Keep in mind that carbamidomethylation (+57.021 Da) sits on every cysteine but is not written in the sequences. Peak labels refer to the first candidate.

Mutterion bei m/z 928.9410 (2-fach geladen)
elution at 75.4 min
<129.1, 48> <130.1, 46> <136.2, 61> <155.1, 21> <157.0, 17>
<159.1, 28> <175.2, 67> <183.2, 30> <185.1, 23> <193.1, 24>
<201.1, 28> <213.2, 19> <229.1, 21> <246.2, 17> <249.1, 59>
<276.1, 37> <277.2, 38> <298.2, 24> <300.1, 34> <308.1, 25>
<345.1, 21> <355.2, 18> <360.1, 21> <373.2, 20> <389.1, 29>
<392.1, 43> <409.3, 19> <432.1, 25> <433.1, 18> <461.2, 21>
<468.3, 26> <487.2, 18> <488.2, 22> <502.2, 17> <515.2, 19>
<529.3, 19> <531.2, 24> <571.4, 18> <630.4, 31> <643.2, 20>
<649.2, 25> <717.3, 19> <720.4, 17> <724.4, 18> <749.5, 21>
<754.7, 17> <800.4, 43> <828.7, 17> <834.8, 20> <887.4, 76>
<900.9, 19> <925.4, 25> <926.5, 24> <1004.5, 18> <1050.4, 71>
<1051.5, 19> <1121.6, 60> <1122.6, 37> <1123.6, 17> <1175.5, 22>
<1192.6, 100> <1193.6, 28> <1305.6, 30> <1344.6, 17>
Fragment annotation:
ion	m/z
y1+	175.2
a2+	249.1
b2+	277.2
b3+	392.1
y5+	630.4
y7+	800.4
y8+	887.4
y9+	1050.4
y9+ isotope	1051.5
y10+	1121.6
y10+ isotope	1122.6
y11+	1192.6
y11+ isotope	1193.6
y12+	1305.6
Possible identities:
1. YLDCLAAYSAVNFGHR 99%
Modified residues: only the fixed ones; Chemical formula: C83H121N23O24S; Theoretical neutral mass: 1855.8676 Da; Share of listed intensity explained: 37%; Backbone bonds with an ion: 10 of 15; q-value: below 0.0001; Neutral mass: 1855.867 Da

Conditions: Species sampled: Mycolicibacterium smegmatis. Experimental condition: material: whole cells; medium: Middlebrook 7H9; time: mid-exponential phase (OD600 0.8); genotype: nagA deletion mutant. Cleavage enzyme: trypsin. Data were collected on Orbitrap Fusion. Fragment m/z values are accurate only to about 0.5.